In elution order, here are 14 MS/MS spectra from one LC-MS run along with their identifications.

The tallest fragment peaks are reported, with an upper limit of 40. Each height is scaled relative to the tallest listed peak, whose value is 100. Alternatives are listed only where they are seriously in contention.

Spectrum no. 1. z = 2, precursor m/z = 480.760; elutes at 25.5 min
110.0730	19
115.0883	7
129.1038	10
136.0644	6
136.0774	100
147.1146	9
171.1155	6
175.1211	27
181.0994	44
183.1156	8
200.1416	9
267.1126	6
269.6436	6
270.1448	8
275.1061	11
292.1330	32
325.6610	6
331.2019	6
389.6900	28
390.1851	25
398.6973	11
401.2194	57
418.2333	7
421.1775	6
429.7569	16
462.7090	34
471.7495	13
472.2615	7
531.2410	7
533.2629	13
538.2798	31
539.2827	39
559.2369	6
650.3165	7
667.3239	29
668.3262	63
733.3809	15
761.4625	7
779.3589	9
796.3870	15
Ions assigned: 129.1038 y1-H2O | 147.1146 y1 | 200.1416 a2 | 331.2019 y3 | 418.2333 y4 | 471.7495 precursor-H2O++ | 533.2629 y5 | 733.3809 y7 | 796.3870 b8-H2O
Match: QVTVDSPSK
Probability correct: 90%
Elemental formula: C40H69N11O16
Theoretical neutral mass: 959.4924 Da
Order not fixed by the main ion series: Q1-V2, T3-V4, P7-S8

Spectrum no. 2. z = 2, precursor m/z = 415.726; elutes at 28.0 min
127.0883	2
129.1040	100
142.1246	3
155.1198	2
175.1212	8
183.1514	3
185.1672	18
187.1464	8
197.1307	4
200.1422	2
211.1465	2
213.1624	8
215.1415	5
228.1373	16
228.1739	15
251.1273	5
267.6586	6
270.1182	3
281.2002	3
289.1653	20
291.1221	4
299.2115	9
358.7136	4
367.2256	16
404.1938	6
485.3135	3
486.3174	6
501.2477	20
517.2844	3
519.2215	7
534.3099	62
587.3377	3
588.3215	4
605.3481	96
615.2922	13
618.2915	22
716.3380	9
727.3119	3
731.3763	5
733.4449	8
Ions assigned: 175.1212 y1 | 185.1672 a2 | 213.1624 b2 | 289.1653 y2 | 404.1938 y3 | 519.2215 y4 | 618.2915 y5 | 731.3763 y6
Match: VLVDDNR
Probability correct: 99%
Elemental formula: C34H59N11O13
Theoretical neutral mass: 829.4294 Da
Order not fixed by the main ion series: none

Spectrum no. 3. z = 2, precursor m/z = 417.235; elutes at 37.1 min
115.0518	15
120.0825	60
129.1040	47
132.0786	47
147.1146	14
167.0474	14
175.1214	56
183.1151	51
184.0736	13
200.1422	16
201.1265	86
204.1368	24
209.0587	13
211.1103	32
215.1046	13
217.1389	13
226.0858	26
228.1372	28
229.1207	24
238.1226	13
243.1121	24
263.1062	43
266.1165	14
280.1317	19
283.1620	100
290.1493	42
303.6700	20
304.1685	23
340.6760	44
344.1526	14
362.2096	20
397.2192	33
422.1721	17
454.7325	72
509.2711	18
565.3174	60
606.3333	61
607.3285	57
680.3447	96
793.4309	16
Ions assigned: 120.0825 immonium F | 129.1040 y1-H2O | 147.1146 y1 | 200.1422 a2 | 211.1103 b2-NH3 | 228.1372 b2 | 303.6700 y5++ | 362.2096 y3 | 606.3333 y5
Match: LNPFSQK
Probability correct: 95%
Elemental formula: C38H60N10O11
Theoretical neutral mass: 832.4443 Da
Order not fixed by the main ion series: L1-N2, P3-F4, S5-Q6

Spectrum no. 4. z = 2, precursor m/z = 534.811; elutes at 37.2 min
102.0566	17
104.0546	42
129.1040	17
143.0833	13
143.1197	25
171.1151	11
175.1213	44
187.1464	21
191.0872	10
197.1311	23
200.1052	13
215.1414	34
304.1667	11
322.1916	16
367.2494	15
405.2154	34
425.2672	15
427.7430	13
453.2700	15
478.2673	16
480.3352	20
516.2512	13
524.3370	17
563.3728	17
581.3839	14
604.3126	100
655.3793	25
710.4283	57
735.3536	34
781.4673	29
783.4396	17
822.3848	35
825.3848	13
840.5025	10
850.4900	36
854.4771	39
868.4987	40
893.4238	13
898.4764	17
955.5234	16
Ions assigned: 104.0546 immonium M | 175.1213 y1 | 187.1464 a2 | 197.1311 b2-H2O | 215.1414 b2 | 425.2672 y3 | 427.7430 y7++ | 478.2673 y8++ | 524.3370 y4 | 655.3793 y5 | 783.4396 y6 | 854.4771 y7 | 955.5234 y8
Match: ITAQMVHIR
Probability correct: 99%
Elemental formula: C46H81N15O12S
Theoretical neutral mass: 1067.5910 Da
Order not fixed by the main ion series: H7-I8
Another precursor seems to contribute: RPIITEASMAQTER (3+, m/z 534.95): 304.1667 y2 | 367.2494 b3 | 405.2154 y3 | 480.3352 b4 | 581.3839 b5 | 604.3126 y5 | 710.4283 b6 | 735.3536 y6 | 781.4673 b7 | 822.3848 y7 | 868.4987 b8 | 893.4238 y8

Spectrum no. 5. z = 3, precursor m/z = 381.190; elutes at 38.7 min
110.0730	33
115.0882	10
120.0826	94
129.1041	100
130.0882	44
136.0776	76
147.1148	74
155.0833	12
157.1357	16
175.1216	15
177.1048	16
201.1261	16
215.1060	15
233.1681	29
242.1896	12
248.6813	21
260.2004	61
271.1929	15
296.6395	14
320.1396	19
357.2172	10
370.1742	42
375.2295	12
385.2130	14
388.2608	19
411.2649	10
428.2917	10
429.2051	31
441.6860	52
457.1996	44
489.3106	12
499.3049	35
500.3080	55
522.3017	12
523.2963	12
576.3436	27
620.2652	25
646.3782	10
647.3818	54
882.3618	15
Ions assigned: 110.0730 immonium H | 120.0826 immonium F | 129.1041 y1-H2O | 130.0882 y1-NH3 | 136.0776 immonium Y | 147.1148 y1 | 155.0833 a2 | 242.1896 y2-H2O | 260.2004 y2 | 320.1396 b3 | 357.2172 y3-H2O | 375.2295 y3 | 429.2051 a4 | 441.6860 b7++ | 457.1996 b4 | 522.3017 y4 | 620.2652 b5 | 882.3618 b7
Match: [Gln->pyro-Glu]-QAHHYFDLK
Probability correct: 99%
Elemental formula: C54H72N14O14
Theoretical neutral mass: 1140.5352 Da
Order not fixed by the main ion series: Q1-H3

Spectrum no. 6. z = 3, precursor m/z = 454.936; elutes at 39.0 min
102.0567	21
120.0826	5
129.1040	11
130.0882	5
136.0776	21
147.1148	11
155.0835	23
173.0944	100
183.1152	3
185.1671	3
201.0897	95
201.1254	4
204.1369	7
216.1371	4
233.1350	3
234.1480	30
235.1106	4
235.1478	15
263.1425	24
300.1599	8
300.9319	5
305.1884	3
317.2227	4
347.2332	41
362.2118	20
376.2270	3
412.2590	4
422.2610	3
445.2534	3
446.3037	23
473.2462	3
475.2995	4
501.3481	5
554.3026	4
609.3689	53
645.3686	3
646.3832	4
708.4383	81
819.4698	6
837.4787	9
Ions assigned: 130.0882 y1-NH3 | 136.0776 immonium Y | 147.1148 y1 | 204.1369 y2 | 317.2227 y3 | 501.3481 y5 | 554.3026 b5-NH3
Match: KIQSNYQALIGK
Probability correct: 90%
Elemental formula: C61H103N17O18
Theoretical neutral mass: 1361.7667 Da
Order not fixed by the main ion series: K1-Q7, A8-L9

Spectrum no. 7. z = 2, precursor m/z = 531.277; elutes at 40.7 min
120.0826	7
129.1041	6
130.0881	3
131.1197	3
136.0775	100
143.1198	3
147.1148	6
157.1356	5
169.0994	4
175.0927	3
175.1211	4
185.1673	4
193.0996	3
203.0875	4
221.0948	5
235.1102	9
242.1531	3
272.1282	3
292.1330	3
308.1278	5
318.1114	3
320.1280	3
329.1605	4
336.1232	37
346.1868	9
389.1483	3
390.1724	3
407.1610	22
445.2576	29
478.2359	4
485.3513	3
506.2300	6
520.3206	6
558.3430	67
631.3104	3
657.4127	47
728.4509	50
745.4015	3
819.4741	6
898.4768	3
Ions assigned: 130.0881 y1-NH3 | 136.0775 immonium Y | 147.1148 y1 | 193.0996 a2 | 221.0948 b2 | 520.3206 y4 | 898.4768 y8
Match: YGTGYPYIK
Probability correct: 98%
Elemental formula: C52H72N10O14
Theoretical neutral mass: 1060.5229 Da
Order not fixed by the main ion series: T3-Y5, P6-I8

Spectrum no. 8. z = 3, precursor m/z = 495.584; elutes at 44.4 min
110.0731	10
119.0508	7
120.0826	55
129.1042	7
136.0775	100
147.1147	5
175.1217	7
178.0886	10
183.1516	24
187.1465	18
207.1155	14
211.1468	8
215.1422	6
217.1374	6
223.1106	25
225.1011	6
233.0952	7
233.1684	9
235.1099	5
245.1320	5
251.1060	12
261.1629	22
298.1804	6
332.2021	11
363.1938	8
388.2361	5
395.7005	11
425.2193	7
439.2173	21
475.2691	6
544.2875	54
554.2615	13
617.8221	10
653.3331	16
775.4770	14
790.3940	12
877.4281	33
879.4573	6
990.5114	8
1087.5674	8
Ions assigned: 110.0731 immonium H | 120.0826 immonium F | 136.0775 immonium Y | 175.1217 y1 | 183.1516 internal PI-CO | 207.1155 internal SF-CO | 211.1468 internal PI | 217.1374 internal FP-CO | 223.1106 a2 | 225.1011 internal SH | 233.0952 b2-H2O | 235.1099 internal SF | 245.1320 internal FP | 251.1060 b2 | 298.1804 internal PIS | 363.1938 y9+++ | 395.7005 y6++ | 425.2193 y3 | 439.2173 y7++ | 544.2875 y9++ | 554.2615 y4 | 617.8221 y10++ | 653.3331 y5 | 790.3940 y6 | 877.4281 y7 | 990.5114 y8 | 1087.5674 y9
Match: YSFPISHVESYR
Probability correct: 99%
Elemental formula: C69H97N17O20
Theoretical neutral mass: 1483.7096 Da
Order not fixed by the main ion series: Y1-S2, S10-Y11

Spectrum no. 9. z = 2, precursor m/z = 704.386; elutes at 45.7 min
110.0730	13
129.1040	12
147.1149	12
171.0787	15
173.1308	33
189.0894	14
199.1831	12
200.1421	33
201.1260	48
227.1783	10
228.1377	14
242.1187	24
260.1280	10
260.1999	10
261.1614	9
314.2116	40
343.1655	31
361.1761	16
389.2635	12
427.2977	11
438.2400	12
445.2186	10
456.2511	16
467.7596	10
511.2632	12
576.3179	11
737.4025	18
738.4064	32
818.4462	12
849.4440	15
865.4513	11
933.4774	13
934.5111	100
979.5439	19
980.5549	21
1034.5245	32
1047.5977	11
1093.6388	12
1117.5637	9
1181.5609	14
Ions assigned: 129.1040 y1-H2O | 147.1149 y1 | 171.0787 b2-H2O | 189.0894 b2 | 242.1187 b3-H2O | 260.1280 b3 | 261.1614 y2 | 343.1655 b4-H2O | 361.1761 b4 | 456.2511 b5-H2O | 467.7596 y8++ | 511.2632 y4 | 934.5111 y8 | 1047.5977 y9
Match: TSATLPINVSYNK
Probability correct: 90%
Elemental formula: C62H102N16O21
Theoretical neutral mass: 1406.7405 Da
Order not fixed by the main ion series: T1-S2, P6-V9, S10-Y11
Another precursor seems to contribute: NLM[Oxidation]TDLENSSLR (2+, m/z 704.85): 228.1377 b2 | 576.3179 y5 | 818.4462 y7 | 933.4774 y8 | 1034.5245 y9 | 1181.5609 y10

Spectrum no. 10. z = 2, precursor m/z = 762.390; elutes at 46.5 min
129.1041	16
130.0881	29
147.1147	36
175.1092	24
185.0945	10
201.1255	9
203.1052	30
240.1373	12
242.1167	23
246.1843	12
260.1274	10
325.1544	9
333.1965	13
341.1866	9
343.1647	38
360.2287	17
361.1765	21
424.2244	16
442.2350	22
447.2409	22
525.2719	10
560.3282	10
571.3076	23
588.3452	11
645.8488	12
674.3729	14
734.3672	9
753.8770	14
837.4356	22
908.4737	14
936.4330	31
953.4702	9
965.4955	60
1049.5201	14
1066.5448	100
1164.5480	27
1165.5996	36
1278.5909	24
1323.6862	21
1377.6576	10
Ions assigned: 129.1041 y1-H2O | 130.0881 y1-NH3 | 147.1147 y1 | 246.1843 y2 | 343.1647 internal IDN | 360.2287 y3 | 442.2350 internal IDNV | 571.3076 b4 | 588.3452 y5 | 734.3672 b5 | 753.8770 precursor-NH3++ | 936.4330 b7 | 953.4702 y8 | 1049.5201 b8 | 1164.5480 b9 | 1278.5909 b10 | 1377.6576 b11
Match: RLWDYSDIDNVK
Probability correct: 99%
Elemental formula: C68H102N18O22
Theoretical neutral mass: 1522.7416 Da
Order not fixed by the main ion series: R1-D4, S6-D7

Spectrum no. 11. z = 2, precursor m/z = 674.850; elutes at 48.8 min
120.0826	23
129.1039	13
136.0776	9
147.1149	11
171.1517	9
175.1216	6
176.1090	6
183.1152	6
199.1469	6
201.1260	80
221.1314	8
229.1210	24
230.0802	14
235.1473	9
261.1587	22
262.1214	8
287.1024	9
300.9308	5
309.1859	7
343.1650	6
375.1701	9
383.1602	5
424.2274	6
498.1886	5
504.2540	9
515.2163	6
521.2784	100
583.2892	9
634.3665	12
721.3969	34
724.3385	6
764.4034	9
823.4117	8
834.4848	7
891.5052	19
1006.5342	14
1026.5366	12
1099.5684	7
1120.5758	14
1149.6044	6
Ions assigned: 129.1039 y1-H2O | 136.0776 immonium Y | 147.1149 y1 | 201.1260 a2 | 229.1210 b2 | 230.0802 internal ND | 261.1587 y2 | 287.1024 internal NDG | 343.1650 b3 | 375.1701 internal PYN | 424.2274 y3 | 498.1886 b5-NH3 | 504.2540 y4-NH3 | 515.2163 b5 | 521.2784 y4 | 634.3665 y5 | 721.3969 y6 | 834.4848 y7 | 891.5052 y8 | 1006.5342 y9 | 1120.5758 y10
Match: DLNDGLSLPYNK
Probability correct: 99%
Elemental formula: C59H93N15O21
Theoretical neutral mass: 1347.6670 Da
Order not fixed by the main ion series: D1-L2

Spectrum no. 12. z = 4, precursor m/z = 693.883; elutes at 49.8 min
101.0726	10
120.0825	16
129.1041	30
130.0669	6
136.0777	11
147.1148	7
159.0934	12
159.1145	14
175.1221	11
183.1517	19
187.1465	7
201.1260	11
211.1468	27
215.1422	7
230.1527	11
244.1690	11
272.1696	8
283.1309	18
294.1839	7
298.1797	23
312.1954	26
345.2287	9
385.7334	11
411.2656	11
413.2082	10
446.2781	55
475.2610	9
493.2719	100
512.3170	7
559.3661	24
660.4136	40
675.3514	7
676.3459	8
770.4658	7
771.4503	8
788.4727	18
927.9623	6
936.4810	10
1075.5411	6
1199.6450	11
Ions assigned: 101.0726 immonium Q | 136.0777 immonium Y | 159.0934 immonium W | 175.1221 y1 | 345.2287 y3 | 385.7334 y7-H2O++ | 413.2082 b4-H2O | 446.2781 y4 | 559.3661 y5 | 660.4136 y6 | 770.4658 y7-H2O | 771.4503 y7-NH3 | 788.4727 y7 | 927.9623 b17-NH3++ | 936.4810 b17++
Match: ESLTKPIDGNKPYQWGGLQTITVAR
Probability correct: 90%
Elemental formula: C124H198N34O38
Theoretical neutral mass: 2771.4606 Da
Order not fixed by the main ion series: E1-G17, V23-A24

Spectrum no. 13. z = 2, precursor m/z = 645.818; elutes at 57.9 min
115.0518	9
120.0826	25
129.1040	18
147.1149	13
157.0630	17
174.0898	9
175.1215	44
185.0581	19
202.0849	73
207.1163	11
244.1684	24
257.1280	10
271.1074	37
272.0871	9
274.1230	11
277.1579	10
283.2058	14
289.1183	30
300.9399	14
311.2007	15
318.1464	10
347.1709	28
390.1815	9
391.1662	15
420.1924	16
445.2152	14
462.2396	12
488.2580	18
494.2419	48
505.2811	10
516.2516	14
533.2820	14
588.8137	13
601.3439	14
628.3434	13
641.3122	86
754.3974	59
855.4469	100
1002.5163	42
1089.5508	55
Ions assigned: 120.0826 immonium F | 174.0898 a2 | 175.1215 y1 | 185.0581 b2-NH3 | 202.0849 b2 | 271.1074 b3-H2O | 289.1183 b3 | 347.1709 y3 | 494.2419 y4 | 641.3122 y5 | 754.3974 y6 | 855.4469 y7 | 1002.5163 y8 | 1089.5508 y9
Match: SNSFTLFFGDR
Probability correct: 99%
Elemental formula: C59H83N15O18
Theoretical neutral mass: 1289.6041 Da
Order not fixed by the main ion series: S1-N2, G9-D10

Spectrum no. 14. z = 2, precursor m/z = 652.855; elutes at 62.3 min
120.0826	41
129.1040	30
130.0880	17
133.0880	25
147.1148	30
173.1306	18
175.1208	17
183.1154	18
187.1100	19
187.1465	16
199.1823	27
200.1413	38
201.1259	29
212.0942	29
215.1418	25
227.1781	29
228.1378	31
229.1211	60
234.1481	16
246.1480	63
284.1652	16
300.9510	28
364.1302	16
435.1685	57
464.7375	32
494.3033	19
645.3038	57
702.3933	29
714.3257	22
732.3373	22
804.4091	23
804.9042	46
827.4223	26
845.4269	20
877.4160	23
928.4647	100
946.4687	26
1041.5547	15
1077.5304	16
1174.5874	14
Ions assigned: 173.1306 internal IS-CO | 183.1154 internal IS-H2O | 187.1465 internal LT-CO | 201.1259 internal IS | 215.1418 internal LT | 228.1378 y2-H2O | 229.1211 y2-NH3 | 246.1480 y2 | 364.1302 b3 | 435.1685 b4 | 464.7375 b9-H2O++ | 645.3038 b6 | 714.3257 b7-H2O | 732.3373 b7 | 827.4223 b8-H2O | 845.4269 b8 | 928.4647 b9-H2O | 946.4687 b9 | 1041.5547 b10-H2O
Match: [Gln->pyro-Glu]-QDHAPISLTINL
Probability correct: 99%
Elemental formula: C58H93N15O19
Theoretical neutral mass: 1303.6772 Da
Order not fixed by the main ion series: Q1-H3, P5-I6, N11-L12

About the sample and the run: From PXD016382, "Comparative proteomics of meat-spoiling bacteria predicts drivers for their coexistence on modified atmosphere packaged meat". The peptides result from digestion with trypsin. Mass spectrometer: Q Exactive HF-X. Fragmentation method: HCD.